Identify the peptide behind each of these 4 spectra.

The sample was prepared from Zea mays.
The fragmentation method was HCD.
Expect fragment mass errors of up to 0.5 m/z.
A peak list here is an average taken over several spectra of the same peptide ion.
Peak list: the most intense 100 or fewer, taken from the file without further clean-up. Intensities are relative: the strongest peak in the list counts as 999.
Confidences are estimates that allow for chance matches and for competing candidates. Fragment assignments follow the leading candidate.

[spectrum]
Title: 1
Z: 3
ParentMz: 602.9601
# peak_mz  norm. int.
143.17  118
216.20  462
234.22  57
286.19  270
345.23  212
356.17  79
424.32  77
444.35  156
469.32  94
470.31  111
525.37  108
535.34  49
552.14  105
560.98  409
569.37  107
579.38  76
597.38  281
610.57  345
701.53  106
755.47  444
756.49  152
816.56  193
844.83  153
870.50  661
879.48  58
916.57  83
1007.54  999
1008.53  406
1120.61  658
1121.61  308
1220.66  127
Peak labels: 1007.54 y8, 870.50 y7, 1120.61 y9, 216.20 b2, 755.47 y6, 560.98 y9++, 1008.53 y8 M+1, 610.57 y10++, 1121.61 y9 M+1, 597.38 y4, 286.19 b3-NH3, 844.83 y15-H2O++ or y15-NH3++, 756.49 y6 M+1, 569.37 y15+++, 469.32 b9++, 579.38 y4-H2O
Proposed sequence: TNSDGLVIHDGTWTYK (prob. 90%)
Calculated monoisotopic mass: 1805.8584 Da; Bond coverage: 8 of 15

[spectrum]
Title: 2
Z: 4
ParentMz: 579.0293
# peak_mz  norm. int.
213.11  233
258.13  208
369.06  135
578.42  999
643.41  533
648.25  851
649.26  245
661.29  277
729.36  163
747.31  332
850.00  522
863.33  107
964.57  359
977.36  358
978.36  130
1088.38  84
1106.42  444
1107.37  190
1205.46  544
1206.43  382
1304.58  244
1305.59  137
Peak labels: 648.25 y5, 1205.46 y10, 643.41 y17+++, 850.00 y15++, 1106.42 y9, 1206.43 y10 M+1, 964.57 y17++, 977.36 y8, 747.31 y6, 661.29 y18-H2O+++ or y18-NH3+++, 649.26 y5 M+1, 1304.58 y11, 1107.37 y9 M+1, 729.36 y6-H2O, 1305.59 y11 M+1, 369.06 b4-NH3, 978.36 y8 M+1, 1088.38 y9-H2O
Proposed sequence: TNVATQEGAHVVEDDVDETKR (prob. 90%)
Calculated monoisotopic mass: 2312.0880 Da; Bond coverage: 8 of 20

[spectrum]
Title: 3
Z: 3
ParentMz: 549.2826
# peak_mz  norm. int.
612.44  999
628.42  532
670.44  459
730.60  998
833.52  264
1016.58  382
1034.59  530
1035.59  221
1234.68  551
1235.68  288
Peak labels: 612.44 y5 or b6, 730.60 y12++, 1234.68 y10, 1034.59 y8 or b9, 1016.58 b9-H2O or y8-H2O, 1235.68 y10 M+1
Proposed sequence: SVPQSIW[Oxidation]YGPDRPK (prob. 90%)
Calculated monoisotopic mass: 1644.8260 Da; Bond coverage: 2 of 13

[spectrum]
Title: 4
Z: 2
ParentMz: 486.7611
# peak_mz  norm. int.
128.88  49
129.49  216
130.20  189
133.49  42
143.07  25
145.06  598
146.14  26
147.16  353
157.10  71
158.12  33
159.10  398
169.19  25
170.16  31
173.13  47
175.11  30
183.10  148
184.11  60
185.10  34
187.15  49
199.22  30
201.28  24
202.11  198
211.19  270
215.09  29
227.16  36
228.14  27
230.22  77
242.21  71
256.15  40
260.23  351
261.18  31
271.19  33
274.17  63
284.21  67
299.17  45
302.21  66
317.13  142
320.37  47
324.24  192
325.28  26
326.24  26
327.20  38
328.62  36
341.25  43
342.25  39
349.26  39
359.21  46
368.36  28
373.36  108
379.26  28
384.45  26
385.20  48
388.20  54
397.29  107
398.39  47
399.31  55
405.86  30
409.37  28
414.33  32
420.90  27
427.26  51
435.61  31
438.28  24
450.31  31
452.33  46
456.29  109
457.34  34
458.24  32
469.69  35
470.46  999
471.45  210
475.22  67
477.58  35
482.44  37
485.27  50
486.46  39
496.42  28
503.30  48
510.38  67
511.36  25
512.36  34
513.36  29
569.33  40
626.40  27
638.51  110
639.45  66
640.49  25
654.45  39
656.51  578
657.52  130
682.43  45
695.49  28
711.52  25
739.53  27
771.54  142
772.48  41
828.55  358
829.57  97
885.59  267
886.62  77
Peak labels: 470.46 y4, 145.06 b2, 656.51 y5, 159.10 Imm-W, 828.55 y7, 147.16 y1, 260.23 y2, 885.59 y8, 471.45 y4 M+1, 202.11 b3, 130.20 y1-NH3, 317.13 b4, 771.54 y6, 657.52 y5 M+1, 638.51 y5-H2O, 373.36 y3, 829.57 y7 M+1, 886.62 y8 M+1, 242.21 y2-H2O, 503.30 b5, 299.17 b4-H2O, 772.48 y6 M+1
Proposed sequence: SGGDWPLLK (prob. 99%)
Calculated monoisotopic mass: 971.5076 Da; Bond coverage: 8 of 8